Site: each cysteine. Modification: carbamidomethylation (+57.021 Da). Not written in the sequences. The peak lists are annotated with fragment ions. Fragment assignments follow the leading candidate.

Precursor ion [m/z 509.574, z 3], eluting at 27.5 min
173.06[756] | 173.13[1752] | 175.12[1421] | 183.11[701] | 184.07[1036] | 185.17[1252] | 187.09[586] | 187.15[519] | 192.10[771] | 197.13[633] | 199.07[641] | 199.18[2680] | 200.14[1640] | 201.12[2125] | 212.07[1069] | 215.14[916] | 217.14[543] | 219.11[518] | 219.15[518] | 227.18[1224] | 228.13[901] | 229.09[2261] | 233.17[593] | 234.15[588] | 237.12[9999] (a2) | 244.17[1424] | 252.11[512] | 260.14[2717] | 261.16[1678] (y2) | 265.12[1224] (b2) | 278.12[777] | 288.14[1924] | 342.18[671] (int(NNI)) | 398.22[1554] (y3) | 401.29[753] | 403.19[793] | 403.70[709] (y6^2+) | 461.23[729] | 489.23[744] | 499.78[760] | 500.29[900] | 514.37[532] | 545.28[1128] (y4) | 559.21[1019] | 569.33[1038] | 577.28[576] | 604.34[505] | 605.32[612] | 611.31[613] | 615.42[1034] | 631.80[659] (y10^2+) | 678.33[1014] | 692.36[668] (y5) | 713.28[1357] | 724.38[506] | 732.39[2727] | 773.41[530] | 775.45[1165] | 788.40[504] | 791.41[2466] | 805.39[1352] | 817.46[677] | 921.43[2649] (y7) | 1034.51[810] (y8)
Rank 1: TYNNIDNFFHNK
Reliability: almost certain
Other contenders: -
Modifications: none; Calculated monoisotopic mass: 1525.6950 Da; Explained intensity: 28%; Bonds covered: 8 of 11; Order not fixed by the main ion series: T1-Y2, N11-K12

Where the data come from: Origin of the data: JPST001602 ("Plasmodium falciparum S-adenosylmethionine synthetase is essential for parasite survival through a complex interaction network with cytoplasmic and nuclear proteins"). Biotin labelling (50 µM); streptavidin bead enrichment; SP3 tryptic digestion; nanoLC on HSS-T3 C18 with a 40-min gradient; Orbitrap Exploris 480 positive-mode DDA Top10; label-free quantification in MaxQuant; three technical replicates. Protease: trypsin. Dissociation method: HCD.